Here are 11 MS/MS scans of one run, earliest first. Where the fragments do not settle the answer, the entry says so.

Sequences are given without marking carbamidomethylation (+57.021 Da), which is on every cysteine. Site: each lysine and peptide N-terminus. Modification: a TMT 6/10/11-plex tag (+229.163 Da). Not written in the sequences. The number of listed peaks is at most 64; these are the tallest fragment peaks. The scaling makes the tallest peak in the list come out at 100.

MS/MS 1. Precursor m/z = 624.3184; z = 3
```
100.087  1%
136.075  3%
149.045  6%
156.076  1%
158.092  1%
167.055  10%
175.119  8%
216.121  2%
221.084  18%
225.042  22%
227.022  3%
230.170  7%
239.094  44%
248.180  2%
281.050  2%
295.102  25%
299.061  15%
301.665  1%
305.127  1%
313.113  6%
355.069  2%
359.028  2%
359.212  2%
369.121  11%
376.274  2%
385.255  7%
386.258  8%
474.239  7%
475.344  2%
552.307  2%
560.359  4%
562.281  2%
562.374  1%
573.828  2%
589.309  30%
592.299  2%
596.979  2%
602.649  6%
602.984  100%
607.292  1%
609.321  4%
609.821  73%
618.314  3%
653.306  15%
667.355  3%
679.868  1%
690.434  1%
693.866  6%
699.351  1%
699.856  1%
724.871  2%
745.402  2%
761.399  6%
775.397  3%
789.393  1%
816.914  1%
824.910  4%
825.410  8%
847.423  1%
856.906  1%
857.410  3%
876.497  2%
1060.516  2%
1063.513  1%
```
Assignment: EDASNKDPAYM(+15.99)R (0.99)
Precursor mass error: +2.0 ppm
Fragment annotation:
```
100.087  1% [?]
136.075  3% [Y immonium]
149.045  6% [?]
156.076  1% [?]
158.092  1% [y1-NH3]
167.055  10% [?]
175.119  8% [y1]
216.121  2% [?]
221.084  18% [?]
225.042  22% [?]
227.022  3% [?]
230.170  7% [intact tag]
239.094  44% [?]
248.180  2% [?]
281.050  2% [?]
295.102  25% [?]
299.061  15% [?]
301.665  1% [?]
305.127  1% [y2-NH3]
313.113  6% [?]
355.069  2% [?]
359.028  2% [?]
359.212  2% [b1]
369.121  11% [?]
376.274  2% [?]
385.255  7% [?]
386.258  8% [?]
474.239  7% [b2]
475.344  2% [?]
552.307  2% [b6^2+]
560.359  4% [?]
562.281  2% [?]
562.374  1% [?]
573.828  2% [?]
589.309  30% [y5-CH4SO]
592.299  2% [?]
596.979  2% [?]
602.649  6% [?]
602.984  100% [parent-CH4SO^3+]
607.292  1% [?]
609.321  4% [?]
609.821  73% [b7^2+]
618.314  3% [parent-H2O^3+]
653.306  15% [y5]
667.355  3% [y10-CH4SO^2+]
679.868  1% [?]
690.434  1% [?]
693.866  6% [b9^2+]
699.351  1% [y10^2+]
699.856  1% [y10^2+ M+1]
724.871  2% [?]
745.402  2% [?]
761.399  6% [?]
775.397  3% [b10^2+]
789.393  1% [?]
816.914  1% [?]
824.910  4% [?]
825.410  8% [?]
847.423  1% [?]
856.906  1% [?]
857.410  3% [?]
876.497  2% [?]
1060.516  2% [?]
1063.513  1% [?]
```

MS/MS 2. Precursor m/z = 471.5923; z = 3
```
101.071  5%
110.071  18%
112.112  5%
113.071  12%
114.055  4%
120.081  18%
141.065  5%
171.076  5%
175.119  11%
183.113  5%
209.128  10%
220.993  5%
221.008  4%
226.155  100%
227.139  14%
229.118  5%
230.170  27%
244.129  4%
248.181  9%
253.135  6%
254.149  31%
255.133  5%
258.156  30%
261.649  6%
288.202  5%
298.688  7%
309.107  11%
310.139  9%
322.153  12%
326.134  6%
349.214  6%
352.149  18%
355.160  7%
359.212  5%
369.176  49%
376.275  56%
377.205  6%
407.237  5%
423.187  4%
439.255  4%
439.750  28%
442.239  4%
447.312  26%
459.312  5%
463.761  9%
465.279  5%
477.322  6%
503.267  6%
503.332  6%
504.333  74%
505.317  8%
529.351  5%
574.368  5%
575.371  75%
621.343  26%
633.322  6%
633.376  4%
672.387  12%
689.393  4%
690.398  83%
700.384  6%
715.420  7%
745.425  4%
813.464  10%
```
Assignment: M(+15.99)QQFQEK (0.90)
Precursor mass error: +1.1 ppm
Fragment annotation:
```
101.071  5% [Q immonium]
110.071  18% [?]
112.112  5% [?]
113.071  12% [?]
114.055  4% [?]
120.081  18% [F immonium]
141.065  5% [?]
171.076  5% [?]
175.119  11% [?]
183.113  5% [?]
209.128  10% [?]
220.993  5% [?]
221.008  4% [?]
226.155  100% [?]
227.139  14% [?]
229.118  5% [?]
230.170  27% [intact tag]
244.129  4% [?]
248.181  9% [?]
253.135  6% [?]
254.149  31% [?]
255.133  5% [?]
258.156  30% [?]
261.649  6% [?]
288.202  5% [?]
298.688  7% [?]
309.107  11% [?]
310.139  9% [?]
322.153  12% [?]
326.134  6% [?]
349.214  6% [a1]
352.149  18% [?]
355.160  7% [?]
359.212  5% [?]
369.176  49% [?]
376.275  56% [y1]
377.205  6% [b1]
407.237  5% [?]
423.187  4% [?]
439.255  4% [?]
439.750  28% [?]
442.239  4% [?]
447.312  26% [?]
459.312  5% [?]
463.761  9% [?]
465.279  5% [?]
477.322  6% [?]
503.267  6% [?]
503.332  6% [?]
504.333  74% [?]
505.317  8% [y2]
529.351  5% [?]
574.368  5% [?]
575.371  75% [?]
621.343  26% [?]
633.322  6% [b3]
633.376  4% [y3]
672.387  12% [?]
689.393  4% [?]
690.398  83% [?]
700.384  6% [?]
715.420  7% [?]
745.425  4% [?]
813.464  10% [?]
```

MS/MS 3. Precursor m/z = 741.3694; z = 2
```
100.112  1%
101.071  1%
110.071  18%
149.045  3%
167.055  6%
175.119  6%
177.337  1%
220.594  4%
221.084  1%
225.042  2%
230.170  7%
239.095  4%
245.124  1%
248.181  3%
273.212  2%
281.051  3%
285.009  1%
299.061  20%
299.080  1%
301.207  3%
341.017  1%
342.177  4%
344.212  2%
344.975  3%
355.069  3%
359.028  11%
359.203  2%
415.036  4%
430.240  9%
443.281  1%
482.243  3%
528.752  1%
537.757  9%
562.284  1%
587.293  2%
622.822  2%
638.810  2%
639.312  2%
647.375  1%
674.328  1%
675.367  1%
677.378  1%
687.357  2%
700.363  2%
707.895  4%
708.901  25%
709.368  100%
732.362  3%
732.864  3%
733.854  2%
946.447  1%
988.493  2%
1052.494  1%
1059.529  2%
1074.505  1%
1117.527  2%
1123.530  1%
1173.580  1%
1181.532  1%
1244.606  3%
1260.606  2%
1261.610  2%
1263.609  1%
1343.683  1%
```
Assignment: ATCLM(+15.99)TEAPSR (0.90)
Precursor mass error: +1.7 ppm
Fragment annotation:
```
100.112  1% [?]
101.071  1% [?]
110.071  18% [?]
149.045  3% [?]
167.055  6% [?]
175.119  6% [y1]
177.337  1% [?]
220.594  4% [?]
221.084  1% [?]
225.042  2% [?]
230.170  7% [intact tag]
239.095  4% [?]
245.124  1% [y2-NH3]
248.181  3% [?]
273.212  2% [a1]
281.051  3% [?]
285.009  1% [?]
299.061  20% [?]
299.080  1% [?]
301.207  3% [b1]
341.017  1% [?]
342.177  4% [y3-NH3]
344.212  2% [?]
344.975  3% [?]
355.069  3% [?]
359.028  11% [?]
359.203  2% [y3]
415.036  4% [?]
430.240  9% [y4]
443.281  1% [?]
482.243  3% [?]
528.752  1% [?]
537.757  9% [?]
562.284  1% [b3]
587.293  2% [?]
622.822  2% [?]
638.810  2% [?]
639.312  2% [?]
647.375  1% [a4]
674.328  1% [?]
675.367  1% [b4]
677.378  1% [?]
687.357  2% [?]
700.363  2% [?]
707.895  4% [?]
708.901  25% [?]
709.368  100% [parent-CH4SO^2+]
732.362  3% [parent-H2O^2+]
732.864  3% [parent-H2O^2+ M+1]
733.854  2% [?]
946.447  1% [?]
988.493  2% [b7-CH4SO]
1052.494  1% [b7]
1059.529  2% [b8-CH4SO]
1074.505  1% [?]
1117.527  2% [y10-CH4SO]
1123.530  1% [b8]
1173.580  1% [?]
1181.532  1% [y10]
1244.606  3% [?]
1260.606  2% [?]
1261.610  2% [?]
1263.609  1% [?]
1343.683  1% [?]
```

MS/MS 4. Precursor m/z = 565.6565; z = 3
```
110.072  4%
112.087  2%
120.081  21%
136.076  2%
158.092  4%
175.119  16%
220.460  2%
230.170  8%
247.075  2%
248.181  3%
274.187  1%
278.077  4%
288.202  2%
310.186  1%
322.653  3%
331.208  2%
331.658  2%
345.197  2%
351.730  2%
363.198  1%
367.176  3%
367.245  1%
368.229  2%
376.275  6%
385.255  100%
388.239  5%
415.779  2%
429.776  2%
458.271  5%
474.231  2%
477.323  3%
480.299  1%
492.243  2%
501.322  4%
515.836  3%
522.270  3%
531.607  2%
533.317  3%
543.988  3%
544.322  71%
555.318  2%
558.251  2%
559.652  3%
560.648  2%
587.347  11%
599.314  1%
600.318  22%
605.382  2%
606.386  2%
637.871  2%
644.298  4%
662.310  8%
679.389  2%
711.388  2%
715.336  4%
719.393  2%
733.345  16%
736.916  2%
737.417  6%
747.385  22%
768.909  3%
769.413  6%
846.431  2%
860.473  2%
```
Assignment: DKGVTVDTM(+15.99)VR (0.90)
Precursor mass error: +2.3 ppm
Fragment annotation:
```
110.072  4% [?]
112.087  2% [R-NH3 immonium]
120.081  21% [?]
136.076  2% [?]
158.092  4% [y1-NH3]
175.119  16% [y1]
220.460  2% [?]
230.170  8% [intact tag]
247.075  2% [?]
248.181  3% [?]
274.187  1% [y2]
278.077  4% [?]
288.202  2% [?]
310.186  1% [?]
322.653  3% [?]
331.208  2% [?]
331.658  2% [?]
345.197  2% [b1]
351.730  2% [b2^2+]
363.198  1% [?]
367.176  3% [?]
367.245  1% [?]
368.229  2% [?]
376.275  6% [?]
385.255  100% [?]
388.239  5% [?]
415.779  2% [?]
429.776  2% [b4^2+]
458.271  5% [y4-CH4SO]
474.231  2% [?]
477.323  3% [?]
480.299  1% [b5^2+]
492.243  2% [?]
501.322  4% [?]
515.836  3% [?]
522.270  3% [y4]
531.607  2% [?]
533.317  3% [?]
543.988  3% [?]
544.322  71% [parent-CH4SO^3+]
555.318  2% [?]
558.251  2% [?]
559.652  3% [parent-H2O^3+]
560.648  2% [?]
587.347  11% [b7^2+]
599.314  1% [?]
600.318  22% [?]
605.382  2% [?]
606.386  2% [?]
637.871  2% [b8^2+]
644.298  4% [?]
662.310  8% [?]
679.389  2% [?]
711.388  2% [b9^2+]
715.336  4% [?]
719.393  2% [?]
733.345  16% [?]
736.916  2% [?]
737.417  6% [?]
747.385  22% [?]
768.909  3% [?]
769.413  6% [?]
846.431  2% [?]
860.473  2% [?]
```

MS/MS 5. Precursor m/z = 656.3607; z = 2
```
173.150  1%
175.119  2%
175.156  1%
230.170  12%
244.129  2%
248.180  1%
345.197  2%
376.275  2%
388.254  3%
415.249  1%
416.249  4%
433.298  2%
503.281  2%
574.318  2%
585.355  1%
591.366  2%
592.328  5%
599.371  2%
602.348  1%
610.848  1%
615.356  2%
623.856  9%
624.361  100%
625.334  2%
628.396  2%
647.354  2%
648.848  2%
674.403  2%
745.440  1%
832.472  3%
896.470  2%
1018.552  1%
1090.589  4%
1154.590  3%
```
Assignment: WSAM(+15.99)GTGK (0.90)
Precursor mass error: +0.8 ppm
Fragment annotation:
```
173.150  1% [?]
175.119  2% [?]
175.156  1% [?]
230.170  12% [intact tag]
244.129  2% [?]
248.180  1% [?]
345.197  2% [?]
376.275  2% [y1]
388.254  3% [a1]
415.249  1% [?]
416.249  4% [b1]
433.298  2% [y2]
503.281  2% [b2]
574.318  2% [b3]
585.355  1% [?]
591.366  2% [y4]
592.328  5% [?]
599.371  2% [?]
602.348  1% [?]
610.848  1% [?]
615.356  2% [?]
623.856  9% [?]
624.361  100% [parent-CH4SO^2+]
625.334  2% [?]
628.396  2% [?]
647.354  2% [parent-H2O^2+]
648.848  2% [?]
674.403  2% [y5-CH4SO]
745.440  1% [y6-CH4SO]
832.472  3% [y7-CH4SO]
896.470  2% [y7]
1018.552  1% [?]
1090.589  4% [?]
1154.590  3% [?]
```

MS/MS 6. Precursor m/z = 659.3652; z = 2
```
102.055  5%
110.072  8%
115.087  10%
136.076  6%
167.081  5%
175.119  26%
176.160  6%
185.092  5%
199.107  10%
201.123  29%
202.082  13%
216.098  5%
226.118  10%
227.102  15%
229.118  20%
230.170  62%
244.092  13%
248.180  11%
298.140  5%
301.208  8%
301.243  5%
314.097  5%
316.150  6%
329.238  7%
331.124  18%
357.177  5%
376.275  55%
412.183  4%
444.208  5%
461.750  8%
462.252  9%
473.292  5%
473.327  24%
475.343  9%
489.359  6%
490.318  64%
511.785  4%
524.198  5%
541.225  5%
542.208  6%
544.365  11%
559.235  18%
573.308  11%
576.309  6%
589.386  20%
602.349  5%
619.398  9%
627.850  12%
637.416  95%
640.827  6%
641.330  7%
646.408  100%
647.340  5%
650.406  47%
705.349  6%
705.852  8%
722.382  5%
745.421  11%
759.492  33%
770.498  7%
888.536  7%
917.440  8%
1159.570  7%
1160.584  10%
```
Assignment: VEDTNELLR (0.90)
Precursor mass error: +1.5 ppm
Fragment annotation:
```
102.055  5% [E immonium]
110.072  8% [?]
115.087  10% [?]
136.076  6% [?]
167.081  5% [?]
175.119  26% [y1]
176.160  6% [?]
185.092  5% [?]
199.107  10% [?]
201.123  29% [?]
202.082  13% [?]
216.098  5% [?]
226.118  10% [?]
227.102  15% [?]
229.118  20% [?]
230.170  62% [intact tag]
244.092  13% [?]
248.180  11% [?]
298.140  5% [?]
301.208  8% [?]
301.243  5% [a1]
314.097  5% [?]
316.150  6% [?]
329.238  7% [b1]
331.124  18% [?]
357.177  5% [?]
376.275  55% [?]
412.183  4% [?]
444.208  5% [?]
461.750  8% [?]
462.252  9% [?]
473.292  5% [?]
473.327  24% [?]
475.343  9% [?]
489.359  6% [?]
490.318  64% [?]
511.785  4% [?]
524.198  5% [?]
541.225  5% [?]
542.208  6% [?]
544.365  11% [?]
559.235  18% [?]
573.308  11% [b3]
576.309  6% [?]
589.386  20% [?]
602.349  5% [?]
619.398  9% [?]
627.850  12% [?]
637.416  95% [?]
640.827  6% [?]
641.330  7% [?]
646.408  100% [?]
647.340  5% [?]
650.406  47% [?]
705.349  6% [?]
705.852  8% [?]
722.382  5% [?]
745.421  11% [y6]
759.492  33% [?]
770.498  7% [?]
888.536  7% [?]
917.440  8% [b6]
1159.570  7% [?]
1160.584  10% [?]
```

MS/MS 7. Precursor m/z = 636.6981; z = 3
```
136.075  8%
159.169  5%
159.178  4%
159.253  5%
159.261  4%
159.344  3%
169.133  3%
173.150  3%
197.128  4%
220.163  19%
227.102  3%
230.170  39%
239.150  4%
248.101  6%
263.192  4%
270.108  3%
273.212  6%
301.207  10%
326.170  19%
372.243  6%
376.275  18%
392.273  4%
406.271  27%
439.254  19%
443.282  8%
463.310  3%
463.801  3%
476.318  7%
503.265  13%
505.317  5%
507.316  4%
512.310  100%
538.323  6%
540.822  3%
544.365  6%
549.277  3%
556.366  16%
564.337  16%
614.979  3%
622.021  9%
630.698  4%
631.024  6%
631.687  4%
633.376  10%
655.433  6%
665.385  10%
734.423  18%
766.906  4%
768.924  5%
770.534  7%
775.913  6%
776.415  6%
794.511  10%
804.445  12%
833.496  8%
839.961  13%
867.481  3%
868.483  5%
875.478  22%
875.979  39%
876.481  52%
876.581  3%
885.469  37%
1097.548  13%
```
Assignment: AAALVRPDGYTGMK (0.99)
Precursor mass error: +1.1 ppm
Fragment annotation:
```
136.075  8% [Y immonium]
159.169  5% [?]
159.178  4% [?]
159.253  5% [?]
159.261  4% [?]
159.344  3% [?]
169.133  3% [?]
173.150  3% [?]
197.128  4% [?]
220.163  19% [?]
227.102  3% [?]
230.170  39% [intact tag]
239.150  4% [?]
248.101  6% [?]
263.192  4% [?]
270.108  3% [internal PDG]
273.212  6% [a1]
301.207  10% [b1]
326.170  19% [?]
372.243  6% [b2]
376.275  18% [y1]
392.273  4% [?]
406.271  27% [b6^2+]
439.254  19% [?]
443.282  8% [b3]
463.310  3% [?]
463.801  3% [?]
476.318  7% [?]
503.265  13% [?]
505.317  5% [?]
507.316  4% [y2]
512.310  100% [b8^2+]
538.323  6% [?]
540.822  3% [b9^2+]
544.365  6% [?]
549.277  3% [y8^2+]
556.366  16% [b4]
564.337  16% [y3]
614.979  3% [?]
622.021  9% [?]
630.698  4% [parent-H2O^3+]
631.024  6% [parent-NH3^3+]
631.687  4% [?]
633.376  10% [?]
655.433  6% [b5]
665.385  10% [y4]
734.423  18% [?]
766.906  4% [b13^2+]
768.924  5% [y12^2+]
770.534  7% [?]
775.913  6% [?]
776.415  6% [?]
794.511  10% [b6-NH3]
804.445  12% [y13^2+]
833.496  8% [?]
839.961  13% [?]
867.481  3% [?]
868.483  5% [?]
875.478  22% [?]
875.979  39% [?]
876.481  52% [?]
876.581  3% [?]
885.469  37% [y6]
1097.548  13% [y8]
```

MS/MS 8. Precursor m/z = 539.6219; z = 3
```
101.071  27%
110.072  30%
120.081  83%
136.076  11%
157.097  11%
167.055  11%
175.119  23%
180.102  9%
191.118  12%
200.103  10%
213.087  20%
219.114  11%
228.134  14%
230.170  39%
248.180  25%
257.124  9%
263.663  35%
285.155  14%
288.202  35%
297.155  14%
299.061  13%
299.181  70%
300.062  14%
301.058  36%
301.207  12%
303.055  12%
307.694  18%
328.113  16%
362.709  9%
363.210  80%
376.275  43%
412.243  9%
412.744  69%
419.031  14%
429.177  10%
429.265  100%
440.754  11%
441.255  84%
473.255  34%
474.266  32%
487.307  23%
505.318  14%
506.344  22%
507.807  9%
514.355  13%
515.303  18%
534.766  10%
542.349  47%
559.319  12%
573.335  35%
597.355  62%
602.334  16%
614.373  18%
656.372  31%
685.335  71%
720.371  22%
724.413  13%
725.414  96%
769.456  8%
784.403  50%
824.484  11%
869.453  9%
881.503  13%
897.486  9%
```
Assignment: QDPDVIM(+15.99)VGEIR (0.55); or QDPDVLM(+15.99)VGEIR (0.45)
The I/L forms fit the peaks equally well.
Fragment annotation, taking the likeliest candidate:
```
101.071  27% [Q immonium]
110.072  30% [?]
120.081  83% [?]
136.076  11% [?]
157.097  11% [?]
167.055  11% [?]
175.119  23% [y1]
180.102  9% [?]
191.118  12% [?]
200.103  10% [?]
213.087  20% [?]
219.114  11% [?]
228.134  14% [?]
230.170  39% [intact tag]
248.180  25% [?]
257.124  9% [?]
263.663  35% [?]
285.155  14% [?]
288.202  35% [y2]
297.155  14% [?]
299.061  13% [?]
299.181  70% [?]
300.062  14% [?]
301.058  36% [?]
301.207  12% [?]
303.055  12% [?]
307.694  18% [?]
328.113  16% [?]
362.709  9% [?]
363.210  80% [?]
376.275  43% [?]
412.243  9% [?]
412.744  69% [?]
419.031  14% [?]
429.177  10% [?]
429.265  100% [?]
440.754  11% [?]
441.255  84% [?]
473.255  34% [b2]
474.266  32% [y4]
487.307  23% [?]
505.318  14% [?]
506.344  22% [?]
507.807  9% [?]
514.355  13% [?]
515.303  18% [?]
534.766  10% [?]
542.349  47% [?]
559.319  12% [?]
573.335  35% [y5]
597.355  62% [?]
602.334  16% [?]
614.373  18% [?]
656.372  31% [y6-CH4SO]
685.335  71% [b4]
720.371  22% [y6]
724.413  13% [?]
725.414  96% [?]
769.456  8% [y7-CH4SO]
784.403  50% [b5]
824.484  11% [?]
869.453  9% [?]
881.503  13% [?]
897.486  9% [b6]
```

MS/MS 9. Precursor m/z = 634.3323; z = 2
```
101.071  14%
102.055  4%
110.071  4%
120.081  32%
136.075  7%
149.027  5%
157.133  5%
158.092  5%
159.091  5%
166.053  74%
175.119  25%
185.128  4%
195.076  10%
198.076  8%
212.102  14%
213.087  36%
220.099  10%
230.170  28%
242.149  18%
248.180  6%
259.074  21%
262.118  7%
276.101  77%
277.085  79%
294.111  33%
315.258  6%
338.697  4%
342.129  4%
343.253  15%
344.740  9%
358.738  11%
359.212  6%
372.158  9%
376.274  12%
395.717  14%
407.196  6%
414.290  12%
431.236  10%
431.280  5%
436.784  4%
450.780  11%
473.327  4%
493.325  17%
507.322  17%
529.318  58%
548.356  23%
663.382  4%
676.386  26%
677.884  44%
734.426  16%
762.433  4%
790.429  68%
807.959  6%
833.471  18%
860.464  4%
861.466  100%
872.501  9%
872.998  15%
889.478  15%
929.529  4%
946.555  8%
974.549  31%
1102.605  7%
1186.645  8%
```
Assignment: IADFNALQM(+15.99) (0.99)
Precursor mass error: +1.5 ppm
Fragment annotation:
```
101.071  14% [Q immonium]
102.055  4% [y1-CH4SO]
110.071  4% [?]
120.081  32% [F immonium]
136.075  7% [?]
149.027  5% [?]
157.133  5% [internal AL-CO]
158.092  5% [?]
159.091  5% [?]
166.053  74% [y1]
175.119  25% [?]
185.128  4% [internal AL]
195.076  10% [?]
198.076  8% [?]
212.102  14% [?]
213.087  36% [?]
220.099  10% [?]
230.170  28% [intact tag]
242.149  18% [internal LQ]
248.180  6% [?]
259.074  21% [?]
262.118  7% [internal FN]
276.101  77% [y2-H2O]
277.085  79% [y2-NH3]
294.111  33% [y2]
315.258  6% [a1]
338.697  4% [?]
342.129  4% [?]
343.253  15% [b1]
344.740  9% [?]
358.738  11% [?]
359.212  6% [?]
372.158  9% [?]
376.274  12% [?]
395.717  14% [?]
407.196  6% [y3]
414.290  12% [b2]
431.236  10% [?]
431.280  5% [?]
436.784  4% [?]
450.780  11% [?]
473.327  4% [?]
493.325  17% [?]
507.322  17% [?]
529.318  58% [b3]
548.356  23% [?]
663.382  4% [?]
676.386  26% [b4]
677.884  44% [?]
734.426  16% [?]
762.433  4% [a5]
790.429  68% [b5]
807.959  6% [?]
833.471  18% [a6]
860.464  4% [?]
861.466  100% [b6]
872.501  9% [?]
872.998  15% [?]
889.478  15% [?]
929.529  4% [?]
946.555  8% [a7]
974.549  31% [b7]
1102.605  7% [b8]
1186.645  8% [?]
```
Probably mixed in: EKPSLPEDIFIR [z=3] - y1 175.119, y4 548.356, y5 663.382, y7 889.478, y10 1186.645

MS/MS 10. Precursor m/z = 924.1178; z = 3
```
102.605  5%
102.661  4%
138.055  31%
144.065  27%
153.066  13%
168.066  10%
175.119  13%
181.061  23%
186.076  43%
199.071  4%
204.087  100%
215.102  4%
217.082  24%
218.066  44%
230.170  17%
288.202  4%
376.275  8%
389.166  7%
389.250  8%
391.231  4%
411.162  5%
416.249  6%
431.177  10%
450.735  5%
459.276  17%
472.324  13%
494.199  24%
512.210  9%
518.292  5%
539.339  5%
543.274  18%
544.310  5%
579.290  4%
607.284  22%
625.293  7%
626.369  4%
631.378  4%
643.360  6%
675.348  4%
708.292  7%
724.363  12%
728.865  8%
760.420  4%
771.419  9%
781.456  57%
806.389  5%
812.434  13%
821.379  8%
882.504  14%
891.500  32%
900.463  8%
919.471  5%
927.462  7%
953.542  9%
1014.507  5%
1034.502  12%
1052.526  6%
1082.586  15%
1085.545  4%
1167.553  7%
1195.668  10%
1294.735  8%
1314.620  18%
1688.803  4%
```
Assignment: ASAPSQENASGNIFDEYELETLR (0.99)
Precursor mass error: +0.7 ppm
Fragment annotation:
```
102.605  5% [?]
102.661  4% [?]
138.055  31% [?]
144.065  27% [?]
153.066  13% [?]
168.066  10% [?]
175.119  13% [y1]
181.061  23% [?]
186.076  43% [?]
199.071  4% [?]
204.087  100% [?]
215.102  4% [?]
217.082  24% [?]
218.066  44% [?]
230.170  17% [intact tag]
288.202  4% [y2]
376.275  8% [?]
389.166  7% [?]
389.250  8% [y3]
391.231  4% [?]
411.162  5% [?]
416.249  6% [?]
431.177  10% [?]
450.735  5% [?]
459.276  17% [b3]
472.324  13% [?]
494.199  24% [?]
512.210  9% [?]
518.292  5% [y4]
539.339  5% [?]
543.274  18% [?]
544.310  5% [?]
579.290  4% [?]
607.284  22% [?]
625.293  7% [?]
626.369  4% [?]
631.378  4% [y5]
643.360  6% [b5]
675.348  4% [?]
708.292  7% [?]
724.363  12% [?]
728.865  8% [?]
760.420  4% [y6]
771.419  9% [b6]
781.456  57% [?]
806.389  5% [?]
812.434  13% [?]
821.379  8% [?]
882.504  14% [?]
891.500  32% [?]
900.463  8% [b7]
919.471  5% [?]
927.462  7% [?]
953.542  9% [?]
1014.507  5% [b8]
1034.502  12% [?]
1052.526  6% [y8]
1082.586  15% [?]
1085.545  4% [b9]
1167.553  7% [y9]
1195.668  10% [?]
1294.735  8% [?]
1314.620  18% [y10]
1688.803  4% [?]
```

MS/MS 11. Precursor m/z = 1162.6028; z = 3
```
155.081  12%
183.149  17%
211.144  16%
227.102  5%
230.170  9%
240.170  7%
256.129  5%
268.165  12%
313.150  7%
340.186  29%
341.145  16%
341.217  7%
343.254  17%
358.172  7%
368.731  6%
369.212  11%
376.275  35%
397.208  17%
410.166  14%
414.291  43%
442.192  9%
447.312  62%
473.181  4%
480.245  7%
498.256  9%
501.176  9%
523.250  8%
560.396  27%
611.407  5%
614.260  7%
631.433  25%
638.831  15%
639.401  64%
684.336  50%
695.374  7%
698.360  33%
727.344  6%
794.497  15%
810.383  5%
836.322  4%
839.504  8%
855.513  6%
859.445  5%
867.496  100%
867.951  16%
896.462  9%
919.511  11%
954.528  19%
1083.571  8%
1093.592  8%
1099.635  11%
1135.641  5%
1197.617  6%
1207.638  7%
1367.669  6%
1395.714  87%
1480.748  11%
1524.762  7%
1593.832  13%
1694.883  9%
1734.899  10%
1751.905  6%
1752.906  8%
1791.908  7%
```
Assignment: LAPQPMPENCLLTGPLEPTNECYAIAK (0.99)
Precursor mass error: +1.6 ppm
Fragment annotation:
```
155.081  12% [internal GP]
183.149  17% [internal PL-CO]
211.144  16% [internal PL]
227.102  5% [internal PE]
230.170  9% [intact tag]
240.170  7% [?]
256.129  5% [internal TGP]
268.165  12% [internal GPL]
313.150  7% [internal PTN]
340.186  29% [internal PLE]
341.145  16% [internal PEN]
341.217  7% [?]
343.254  17% [b1]
358.172  7% [?]
368.731  6% [?]
369.212  11% [internal LTGP]
376.275  35% [y1]
397.208  17% [internal GPLE]
410.166  14% [?]
414.291  43% [b2]
442.192  9% [internal EPTN]
447.312  62% [y2]
473.181  4% [?]
480.245  7% [?]
498.256  9% [?]
501.176  9% [internal PENC]
523.250  8% [?]
560.396  27% [y3]
611.407  5% [a4]
614.260  7% [internal PENCL]
631.433  25% [y4]
638.831  15% [?]
639.401  64% [b4]
684.336  50% [?]
695.374  7% [?]
698.360  33% [y10^2+]
727.344  6% [internal PENCLL]
794.497  15% [y5]
810.383  5% [?]
836.322  4% [?]
839.504  8% [a6]
855.513  6% [?]
859.445  5% [y13-NH3^2+]
867.496  100% [b6]
867.951  16% [y13^2+]
896.462  9% [y14^2+]
919.511  11% [?]
954.528  19% [y6]
1083.571  8% [y7]
1093.592  8% [b8]
1099.635  11% [?]
1135.641  5% [?]
1197.617  6% [y8]
1207.638  7% [b9]
1367.669  6% [b10]
1395.714  87% [y10]
1480.748  11% [b11]
1524.762  7% [y11]
1593.832  13% [b12]
1694.883  9% [b13]
1734.899  10% [y13]
1751.905  6% [b14]
1752.906  8% [b14 M+1]
1791.908  7% [y14]
```

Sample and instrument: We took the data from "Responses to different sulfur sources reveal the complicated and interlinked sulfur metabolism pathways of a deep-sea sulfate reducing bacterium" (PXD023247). The sample was obtained from Oceanidesulfovibrio marinus. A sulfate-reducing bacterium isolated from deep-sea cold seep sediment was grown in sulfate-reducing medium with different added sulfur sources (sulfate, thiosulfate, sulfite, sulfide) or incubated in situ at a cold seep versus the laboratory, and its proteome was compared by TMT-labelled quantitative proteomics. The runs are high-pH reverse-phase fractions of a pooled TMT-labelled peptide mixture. The sample: run type: fraction series; strain: CS1; material: cells. Protein digestion was performed with trypsin. Setup: Q Exactive Plus, HCD.